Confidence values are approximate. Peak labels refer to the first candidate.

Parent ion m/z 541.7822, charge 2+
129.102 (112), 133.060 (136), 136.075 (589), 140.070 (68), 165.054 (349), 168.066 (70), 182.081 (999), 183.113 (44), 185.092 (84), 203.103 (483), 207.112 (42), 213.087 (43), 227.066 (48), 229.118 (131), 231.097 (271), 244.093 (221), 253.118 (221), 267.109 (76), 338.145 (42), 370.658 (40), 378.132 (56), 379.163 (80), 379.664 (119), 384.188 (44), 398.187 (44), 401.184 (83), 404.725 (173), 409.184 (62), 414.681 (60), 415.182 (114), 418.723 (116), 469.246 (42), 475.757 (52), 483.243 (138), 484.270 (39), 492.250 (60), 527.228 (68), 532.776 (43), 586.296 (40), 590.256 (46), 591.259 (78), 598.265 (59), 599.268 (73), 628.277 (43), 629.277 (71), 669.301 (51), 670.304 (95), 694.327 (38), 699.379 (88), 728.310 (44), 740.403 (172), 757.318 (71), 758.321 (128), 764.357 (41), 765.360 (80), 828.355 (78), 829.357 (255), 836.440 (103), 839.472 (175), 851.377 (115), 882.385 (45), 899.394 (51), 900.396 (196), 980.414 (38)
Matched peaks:
* 244.093 = b(2)+
* 839.472 = y(7)+
* 740.403 = y(6)+
* 483.243 = b(8)++
* 229.118 = y(2)-H2O+
* 418.723 = b(7)++
* 836.440 = b(7)+
* 699.379 = b(6)+
* 475.757 = y(8)-NH3++
* 227.066 = b(2)-NH3+
* 384.188 = y(3)+
* 532.776 = precursor-H2O++
* 586.296 = b(5)+
* 484.270 = y(8)++
Match: DQVSRLHEV
ID confidence: almost certain
Chemical formula: C45H75N15O16
Precursor mass error: -1.6 ppm
Bond coverage: 7 of 8
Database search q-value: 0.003
Precursor neutral mass: 1081.550 Da
Order taken from the database: S4-R5
Likely also present: TEM(+15.99)IHEAAY [z=2] - y(1)+ 182.081, b(2)+ 231.097, y(2)+ 253.118, b(3)+ 378.132, y(5)+ 590.256, b(5)+ 628.277, b(6)+ 757.318, b(7)+ 828.355, b(8)+ 899.394

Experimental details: Sample source (organism): Homo sapiens. Sample details: strain: LP-1; material: cell line MHC class I immunopeptides; extract: 35% acetonitrile C18 elution. Digestion protocol: none (no protease). Instrument: Q Exactive, HCD.